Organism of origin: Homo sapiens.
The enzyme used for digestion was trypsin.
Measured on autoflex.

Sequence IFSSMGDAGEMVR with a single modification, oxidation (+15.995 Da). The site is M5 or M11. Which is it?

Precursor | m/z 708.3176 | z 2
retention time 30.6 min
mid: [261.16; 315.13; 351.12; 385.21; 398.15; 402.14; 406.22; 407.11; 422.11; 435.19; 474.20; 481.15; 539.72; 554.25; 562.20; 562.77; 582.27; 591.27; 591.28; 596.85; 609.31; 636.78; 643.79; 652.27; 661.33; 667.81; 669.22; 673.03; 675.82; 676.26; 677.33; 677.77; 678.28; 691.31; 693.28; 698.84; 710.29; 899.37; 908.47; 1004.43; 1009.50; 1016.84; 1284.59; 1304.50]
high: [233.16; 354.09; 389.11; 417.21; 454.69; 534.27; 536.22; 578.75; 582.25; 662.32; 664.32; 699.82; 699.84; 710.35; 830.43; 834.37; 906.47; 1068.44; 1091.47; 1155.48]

M5, not M11, is consistent with y4 at 534.27, y6 at 662.32 and y8 at 834.37. The peptide is IFSSM(ox)GDAGEMVR, with the modification on M5.

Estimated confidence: 99%
What each peak is: [(834.37, "y8"), (1155.48, "y11"), (662.32, "y6"), (417.21, "b4-H2O"), (1068.44, "y10"), (233.16, "a2"), (1091.47, "y11-CH4SO"), (534.27, "y4"), (582.27, "b5"), (261.16, "b2"), (591.28, "y5")]